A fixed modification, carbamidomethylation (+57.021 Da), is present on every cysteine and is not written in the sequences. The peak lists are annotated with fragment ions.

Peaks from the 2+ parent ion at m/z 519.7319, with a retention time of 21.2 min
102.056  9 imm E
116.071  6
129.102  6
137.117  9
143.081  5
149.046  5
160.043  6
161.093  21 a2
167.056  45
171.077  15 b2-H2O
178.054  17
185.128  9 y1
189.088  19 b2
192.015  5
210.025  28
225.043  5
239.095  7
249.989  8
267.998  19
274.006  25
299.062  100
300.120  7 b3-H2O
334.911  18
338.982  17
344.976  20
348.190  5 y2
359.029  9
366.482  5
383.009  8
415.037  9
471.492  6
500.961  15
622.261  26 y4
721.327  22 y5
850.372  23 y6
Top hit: TSEVNCYR[Label:13C(6)15N(4)] [0.99]
PTMs: a heavy SILAC label on R8
Elemental formula: C35[13C]6H65N9[15N]4O16S
Calculated mass: 1037.4476 Da
Matched intensity: 28%
Bond coverage: 5 of 7
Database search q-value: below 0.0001
Protein match: CCHC-type zinc finger nucleic acid binding protein (CNBP, P62633)
Residues: 153-160
Stretches of unproven order: T1-S2, N5-C6

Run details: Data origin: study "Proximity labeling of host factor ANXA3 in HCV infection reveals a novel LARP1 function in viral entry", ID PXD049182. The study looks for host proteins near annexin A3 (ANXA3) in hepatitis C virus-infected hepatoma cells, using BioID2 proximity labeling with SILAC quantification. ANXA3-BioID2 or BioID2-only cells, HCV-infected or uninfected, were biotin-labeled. Conditions of this sample: organism: Homo sapiens; hepatitis C virus; strain: Huh7.5; material: cell lysate streptavidin pull-down; extract: biotinylated proteins, streptavidin enrichment, in-gel trypsin digest. The digesting enzyme was trypsin. Instrument: Q Exactive, HCD.